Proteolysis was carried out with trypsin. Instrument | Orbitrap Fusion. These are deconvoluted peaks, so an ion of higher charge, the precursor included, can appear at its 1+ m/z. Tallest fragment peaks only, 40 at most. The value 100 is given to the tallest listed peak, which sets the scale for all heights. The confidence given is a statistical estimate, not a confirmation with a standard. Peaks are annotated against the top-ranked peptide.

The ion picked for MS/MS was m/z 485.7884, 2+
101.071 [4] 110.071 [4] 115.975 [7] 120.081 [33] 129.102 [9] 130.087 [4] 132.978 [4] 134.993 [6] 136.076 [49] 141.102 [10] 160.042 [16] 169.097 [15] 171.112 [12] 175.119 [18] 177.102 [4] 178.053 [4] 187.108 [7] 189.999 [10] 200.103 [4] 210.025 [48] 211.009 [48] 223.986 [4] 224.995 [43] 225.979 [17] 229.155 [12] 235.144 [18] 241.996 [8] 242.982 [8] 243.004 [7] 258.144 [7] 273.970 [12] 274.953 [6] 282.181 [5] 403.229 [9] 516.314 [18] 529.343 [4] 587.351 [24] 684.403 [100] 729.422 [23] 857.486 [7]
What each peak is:
* 175.119 = y1
* 529.343 = y4
* 729.422 = y6
* 857.486 = y8
* 171.112 = b2
* 101.071 = imm. Q
Suggested sequence: LGAAELLQR
Confidence: probable
Not ruled out: n/a
Formula: C42H75N13O13
Monoisotopic mass: 969.5607 Da
Intensity explained: 11%
Backbone bonds with an ion: 5 of 8
Order taken from the database: A4-E5, L6-Q8